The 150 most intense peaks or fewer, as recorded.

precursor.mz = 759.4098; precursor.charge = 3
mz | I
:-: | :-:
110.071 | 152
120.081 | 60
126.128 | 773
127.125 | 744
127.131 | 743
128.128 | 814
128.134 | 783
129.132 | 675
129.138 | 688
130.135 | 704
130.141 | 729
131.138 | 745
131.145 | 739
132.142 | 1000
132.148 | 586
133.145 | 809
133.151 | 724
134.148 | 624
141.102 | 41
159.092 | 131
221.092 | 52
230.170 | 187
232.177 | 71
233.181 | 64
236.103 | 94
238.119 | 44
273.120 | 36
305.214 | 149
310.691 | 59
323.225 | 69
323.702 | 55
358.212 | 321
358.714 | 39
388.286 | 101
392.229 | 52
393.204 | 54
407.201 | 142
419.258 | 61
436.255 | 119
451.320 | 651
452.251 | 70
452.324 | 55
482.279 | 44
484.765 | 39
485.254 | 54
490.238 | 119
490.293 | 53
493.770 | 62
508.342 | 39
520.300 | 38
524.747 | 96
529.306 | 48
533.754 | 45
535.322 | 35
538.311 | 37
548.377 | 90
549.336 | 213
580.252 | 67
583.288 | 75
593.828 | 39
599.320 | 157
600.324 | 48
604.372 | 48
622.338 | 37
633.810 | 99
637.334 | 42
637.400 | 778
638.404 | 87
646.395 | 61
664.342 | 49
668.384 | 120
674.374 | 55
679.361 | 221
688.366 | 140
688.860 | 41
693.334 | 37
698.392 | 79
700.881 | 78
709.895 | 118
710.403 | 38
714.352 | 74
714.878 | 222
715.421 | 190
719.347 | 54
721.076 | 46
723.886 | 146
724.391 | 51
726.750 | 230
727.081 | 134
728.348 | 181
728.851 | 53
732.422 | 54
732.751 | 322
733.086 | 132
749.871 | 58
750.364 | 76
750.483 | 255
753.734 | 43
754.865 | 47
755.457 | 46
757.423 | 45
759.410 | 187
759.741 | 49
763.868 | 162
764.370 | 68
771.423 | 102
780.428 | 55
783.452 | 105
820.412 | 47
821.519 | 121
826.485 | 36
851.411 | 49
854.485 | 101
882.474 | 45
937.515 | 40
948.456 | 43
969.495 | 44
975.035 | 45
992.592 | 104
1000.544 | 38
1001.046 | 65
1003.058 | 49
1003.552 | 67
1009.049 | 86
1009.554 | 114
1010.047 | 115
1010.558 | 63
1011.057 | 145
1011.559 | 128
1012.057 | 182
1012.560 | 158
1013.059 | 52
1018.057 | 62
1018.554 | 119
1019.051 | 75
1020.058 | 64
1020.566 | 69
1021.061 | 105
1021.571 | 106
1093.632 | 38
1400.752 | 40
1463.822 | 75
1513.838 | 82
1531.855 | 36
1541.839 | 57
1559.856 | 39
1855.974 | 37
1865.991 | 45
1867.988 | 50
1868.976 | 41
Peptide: [+304.2071]-NARS[+79.9663]PSSVTGNALWK[+304.2071]
ID confidence: near certain, 99%
Modifications: a TMTpro tag on the N-terminus, phosphorylation on S4 and a TMTpro tag on K15
Calculated monoisotopic mass: 2275.1971 Da
Precursor error: +4.6 ppm
From protein: Telomeric repeat-binding factor 2-interacting protein 1 (TERF2IP, Q9NYB0)
Position in protein: 151-165
Organism: Homo sapiens
Explained peaks: 126.128 -> reporter, 127.125 -> reporter, 127.131 -> reporter, 128.128 -> reporter, 128.134 -> reporter, 129.132 -> reporter, 129.138 -> reporter, 130.135 -> reporter, 130.141 -> reporter, 131.138 -> reporter, 131.145 -> reporter, 132.142 -> reporter, 132.148 -> reporter, 133.145 -> reporter, 133.151 -> reporter, 134.148 -> reporter, 159.092 -> imm. W, 273.120 -> int TGN, 305.214 -> whole tag, 310.691 -> y2-NH3++, 323.702 -> b3++, 358.212 -> b4-H3PO4++, 358.714 -> b4-H3PO4++ M+1, 407.201 -> b4++, 419.258 -> b1, 451.320 -> y1, 452.324 -> y1 M+1, 485.254 -> int NALW, 490.238 -> b6-H2O++, 490.293 -> b2, 493.770 -> b7-H3PO4++, 533.754 -> b7-H2O++, 538.311 -> y7-H2O++, 583.288 -> b8-H2O++, 593.828 -> b9-H3PO4++, 622.338 -> b10-H3PO4++, 633.810 -> b9-H2O++, 637.400 -> y2, 638.404 -> y2 M+1, 646.395 -> b3, 679.361 -> b11-H3PO4++, 714.878 -> b12-H3PO4++, 715.421 -> b4-H3PO4, 719.347 -> b11-H2O++, 726.750 -> prec-H3PO4+++, 727.081 -> prec-H3PO4+++ M+1, 728.348 -> b11++, 728.851 -> b11++ M+1, 750.483 -> y3, 753.734 -> prec-NH3+++, 754.865 -> b12-H2O++, 759.410 -> prec+++, 759.741 -> prec+++ M+1, 763.868 -> b12++, 764.370 -> b12++ M+1, 771.423 -> b13-H3PO4++, 820.412 -> b13++, 821.519 -> y4, 992.592 -> y6, 1093.632 -> y7, 1463.822 -> y11, 1541.839 -> b13-H3PO4

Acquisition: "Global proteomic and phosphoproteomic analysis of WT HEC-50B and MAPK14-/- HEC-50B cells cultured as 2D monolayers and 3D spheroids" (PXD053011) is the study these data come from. The sample analysed here came from Homo sapiens. The sample: strain: HEC-50B; material: cells; time: 12 days culture; extract: phosphopeptides (Fe-NTA enrichment); mixed conditions: wild type and MAPK14 knockout, 2D monolayer and 3D spheroid; fraction: 1. Proteins were subjected to digestion with trypsin. The peptide ions were fragmented by HCD; the mass spectrometer was Orbitrap Exploris 480.